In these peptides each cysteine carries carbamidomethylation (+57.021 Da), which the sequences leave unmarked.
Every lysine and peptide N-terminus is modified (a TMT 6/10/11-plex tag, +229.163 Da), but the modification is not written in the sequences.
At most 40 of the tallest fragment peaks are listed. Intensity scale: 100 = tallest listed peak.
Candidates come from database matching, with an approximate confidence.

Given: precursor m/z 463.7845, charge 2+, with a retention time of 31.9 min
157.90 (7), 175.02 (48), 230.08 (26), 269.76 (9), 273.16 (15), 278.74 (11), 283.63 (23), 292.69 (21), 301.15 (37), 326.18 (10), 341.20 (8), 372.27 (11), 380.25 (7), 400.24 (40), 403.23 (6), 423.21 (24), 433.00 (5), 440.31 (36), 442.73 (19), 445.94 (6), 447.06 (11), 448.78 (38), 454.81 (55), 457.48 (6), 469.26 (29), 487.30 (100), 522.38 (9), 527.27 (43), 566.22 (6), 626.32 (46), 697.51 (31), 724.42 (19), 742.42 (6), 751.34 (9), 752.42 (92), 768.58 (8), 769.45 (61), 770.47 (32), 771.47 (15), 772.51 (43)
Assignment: AVSPPAR [fairly high]
Error: -0.4 ppm
Matched intensity: 60%
Backbone bonds with an ion: 4 of 6
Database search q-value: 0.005
Protein: Cysteine-rich secretory protein 3 (CRISP3, P54108)
Location: 52-58
Taxon: Homo sapiens
Order not fixed by the main ion series: P4-A6
Assigned peaks: y1 at 175.02; a1 at 273.16; b1 at 301.15; y3-NH3 at 326.18; a2 at 372.27; b2 at 400.24; y4-NH3 at 423.21; y4 at 440.31; parent-H2O(2+) at 454.81; b3-H2O at 469.26; b3 at 487.30; y5 at 527.27; b4-H2O at 566.22; y6 at 626.32; a6 at 724.42; b6 at 752.42

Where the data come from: Source organism: Homo sapiens. Conditions of this sample: material: bronchoalveolar lavage fluid supernatant; mixed groups: active TB pretreatment and end of treatment in one TMT set; extract: albumin and IgG depleted, C18 StageTip fractionated peptides; fraction: fraction 1. Cleavage enzyme: trypsin. Data were collected with CID fragmentation on Orbitrap Fusion Lumos. Fragments were measured at unit resolution, so match them within 0.5 m/z.